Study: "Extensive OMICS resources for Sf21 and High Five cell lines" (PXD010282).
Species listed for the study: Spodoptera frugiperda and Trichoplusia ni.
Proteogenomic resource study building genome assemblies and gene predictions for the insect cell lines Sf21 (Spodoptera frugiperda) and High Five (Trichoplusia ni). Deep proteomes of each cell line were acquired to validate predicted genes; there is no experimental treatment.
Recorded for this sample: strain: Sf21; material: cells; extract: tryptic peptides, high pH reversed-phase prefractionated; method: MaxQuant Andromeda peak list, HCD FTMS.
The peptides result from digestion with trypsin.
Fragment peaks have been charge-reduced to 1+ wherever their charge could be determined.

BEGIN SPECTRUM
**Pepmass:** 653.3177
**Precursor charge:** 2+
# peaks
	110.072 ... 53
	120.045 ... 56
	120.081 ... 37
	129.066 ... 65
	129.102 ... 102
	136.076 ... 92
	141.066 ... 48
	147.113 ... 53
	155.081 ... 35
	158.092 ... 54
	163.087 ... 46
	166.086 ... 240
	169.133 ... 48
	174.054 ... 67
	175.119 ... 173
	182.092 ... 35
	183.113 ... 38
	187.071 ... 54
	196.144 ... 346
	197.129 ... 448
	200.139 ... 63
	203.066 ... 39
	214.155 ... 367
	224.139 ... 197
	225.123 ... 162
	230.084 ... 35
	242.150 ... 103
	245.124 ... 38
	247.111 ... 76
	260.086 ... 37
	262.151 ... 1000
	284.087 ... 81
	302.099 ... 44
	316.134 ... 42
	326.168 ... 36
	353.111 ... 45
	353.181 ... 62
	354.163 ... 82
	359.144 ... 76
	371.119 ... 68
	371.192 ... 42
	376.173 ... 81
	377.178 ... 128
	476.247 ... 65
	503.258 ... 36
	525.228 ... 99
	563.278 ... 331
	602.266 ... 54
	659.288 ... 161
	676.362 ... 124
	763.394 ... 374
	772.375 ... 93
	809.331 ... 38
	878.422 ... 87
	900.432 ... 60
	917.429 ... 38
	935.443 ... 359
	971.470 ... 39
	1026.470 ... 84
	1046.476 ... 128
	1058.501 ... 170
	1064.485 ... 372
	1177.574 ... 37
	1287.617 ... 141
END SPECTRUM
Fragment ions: {"y1": 175.119, "y2": 262.151, "y3": 377.178, "y4": 476.247, "y5": 563.278, "y6": 676.362, "y7": 763.394, "y8": 878.422, "y9": 935.443, "y10": 1064.485, "y11": 1177.574, "b2": 242.150, "b3": 371.192, "y1-NH3": 158.092, "y2-NH3": 245.124, "y9-H2O": 917.429, "y10-H2O": 1046.476, "b2-H2O": 224.139, "b2-NH3": 225.123, "b3-H2O": 353.181, "b3-NH3": 354.163, "b5-H2O": 525.228, "b10-H2O": 1026.470, "a2": 214.155, "int(EG)": 187.071, "int(DS)": 203.066, "int(GDS)": 260.086, "int(EGD-H2O)": 284.087, "int(EGD)": 302.099}
Proposed sequence: QLEGDSLSVDSR, high, 99%
Modified residues: none
Formula: C52H88N16O23
Intensity explained: 60%
Bonds covered: 11 of 11
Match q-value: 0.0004
Measured neutral mass: 1304.621 Da